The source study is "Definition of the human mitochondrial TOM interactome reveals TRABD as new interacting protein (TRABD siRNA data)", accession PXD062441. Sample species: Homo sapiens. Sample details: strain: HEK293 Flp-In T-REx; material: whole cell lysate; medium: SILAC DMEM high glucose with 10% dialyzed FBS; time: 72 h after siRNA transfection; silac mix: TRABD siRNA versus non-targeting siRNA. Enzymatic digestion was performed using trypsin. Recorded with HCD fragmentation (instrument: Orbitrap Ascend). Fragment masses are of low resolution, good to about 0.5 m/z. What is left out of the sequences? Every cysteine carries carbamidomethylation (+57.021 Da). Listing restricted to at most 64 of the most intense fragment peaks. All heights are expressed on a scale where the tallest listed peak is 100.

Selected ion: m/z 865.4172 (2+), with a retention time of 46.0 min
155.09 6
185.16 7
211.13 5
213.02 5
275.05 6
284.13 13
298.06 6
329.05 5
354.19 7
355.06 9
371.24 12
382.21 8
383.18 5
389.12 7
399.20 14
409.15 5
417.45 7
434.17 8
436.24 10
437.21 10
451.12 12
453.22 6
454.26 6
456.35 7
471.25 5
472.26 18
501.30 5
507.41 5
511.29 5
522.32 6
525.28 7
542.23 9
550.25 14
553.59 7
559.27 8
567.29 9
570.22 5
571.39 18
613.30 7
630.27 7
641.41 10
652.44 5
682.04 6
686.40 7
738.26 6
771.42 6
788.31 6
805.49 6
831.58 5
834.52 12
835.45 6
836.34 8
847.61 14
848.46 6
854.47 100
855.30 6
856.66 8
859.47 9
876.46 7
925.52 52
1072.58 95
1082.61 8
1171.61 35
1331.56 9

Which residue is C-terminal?
K (lysine).

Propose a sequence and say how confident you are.
LGNNCVFAPADVTSEK[Label:13C(6)15N(2)]
Match probability: 99%

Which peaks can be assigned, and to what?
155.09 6 y1
185.16 7 ?
211.13 5 ?
213.02 5 ?
275.05 6 ?
284.13 13 y2
298.06 6 ?
329.05 5 ?
354.19 7 y3-17
355.06 9 ?
371.24 12 y3
382.21 8 b4-17
383.18 5 ?
389.12 7 ?
399.20 14 b4
409.15 5 ?
417.45 7 ?
434.17 8 ?
436.24 10 ?
437.21 10 ?
451.12 12 ?
453.22 6 ?
454.26 6 ?
456.35 7 ?
471.25 5 ?
472.26 18 y4
501.30 5 ?
507.41 5 ?
511.29 5 ?
522.32 6 ?
525.28 7 ?
542.23 9 b5-17
550.25 14 ?
553.59 7 ?
559.27 8 b5
567.29 9 ?
570.22 5 ?
571.39 18 y5
613.30 7 ?
630.27 7 a6
641.41 10 b6-17
652.44 5 ?
682.04 6 ?
686.40 7 y6
738.26 6 ?
771.42 6 ?
788.31 6 b7-17
805.49 6 b7
831.58 5 ?
834.52 12 ?
835.45 6 ?
836.34 8 ?
847.61 14 ?
848.46 6 ?
854.47 100 y8
855.30 6 y8 isotope
856.66 8 prec-18(2+)
859.47 9 b8-17
876.46 7 b8
925.52 52 y9
1072.58 95 y10
1082.61 8 ?
1171.61 35 y11
1331.56 9 y12

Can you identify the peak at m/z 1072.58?
The peak at m/z 1072.58 is the ion y10, which here means the last 10 residues (FAPADVTSEK), charge 1+.

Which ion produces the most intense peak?
The signal at m/z 854.47 is annotated y8: the last 8 residues (PADVTSEK), charge 1+.

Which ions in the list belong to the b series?
b4, b5, b7 and b8.